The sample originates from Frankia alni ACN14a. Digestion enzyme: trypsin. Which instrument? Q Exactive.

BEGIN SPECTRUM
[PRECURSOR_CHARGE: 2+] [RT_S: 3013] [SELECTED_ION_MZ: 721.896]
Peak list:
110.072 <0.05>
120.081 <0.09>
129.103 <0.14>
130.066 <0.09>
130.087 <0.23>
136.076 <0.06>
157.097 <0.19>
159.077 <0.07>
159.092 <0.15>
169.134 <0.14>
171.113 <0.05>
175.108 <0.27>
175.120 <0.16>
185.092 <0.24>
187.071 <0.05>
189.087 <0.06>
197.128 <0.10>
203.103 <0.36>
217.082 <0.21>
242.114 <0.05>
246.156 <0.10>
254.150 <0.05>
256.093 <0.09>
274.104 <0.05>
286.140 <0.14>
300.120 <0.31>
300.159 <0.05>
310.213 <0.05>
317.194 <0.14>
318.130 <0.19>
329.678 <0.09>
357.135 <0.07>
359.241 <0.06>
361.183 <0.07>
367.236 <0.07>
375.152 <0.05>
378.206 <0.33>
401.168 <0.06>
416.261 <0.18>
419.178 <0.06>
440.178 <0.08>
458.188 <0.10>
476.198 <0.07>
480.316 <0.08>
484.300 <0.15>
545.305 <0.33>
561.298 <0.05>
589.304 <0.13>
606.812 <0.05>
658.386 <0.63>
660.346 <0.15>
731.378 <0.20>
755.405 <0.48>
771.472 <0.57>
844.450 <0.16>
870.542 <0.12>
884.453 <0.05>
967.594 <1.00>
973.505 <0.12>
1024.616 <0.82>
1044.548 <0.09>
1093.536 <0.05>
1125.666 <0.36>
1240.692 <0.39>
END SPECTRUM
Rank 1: TTDTGPVLLEVAAR
Confidence: confident, 99%
Elemental formula: C62H107N17O22
Bond coverage: 12 of 13
From protein: Carboxylase (FRAAL0299, Q0RTX1)
Protein positions: 300-313
Protein's organism: Frankia alni
Observed mass: 1441.777 Da
Order not shown by the fragments: none
Fragment ions:
159.077	internal TG
169.134	internal PV-CO
171.113	internal VA
175.108	a2
175.120	y1
185.092	b2-H2O
189.087	internal TD-CO
197.128	internal PV
203.103	b2
217.082	internal TD
246.156	y2
254.150	internal GPV
256.093	internal DTG-H2O
274.104	internal DTG
300.120	b3-H2O
310.213	internal PVL
317.194	y3
318.130	b3
367.236	internal GPVL
375.152	internal TDTG
401.168	b4-H2O
416.261	y4
419.178	b4
458.188	b5-H2O
476.198	b5
484.300	y9²⁺
545.305	y5
658.386	y6
771.472	y7
870.542	y8
967.594	y9
1024.616	y10
1125.666	y11
1240.692	y12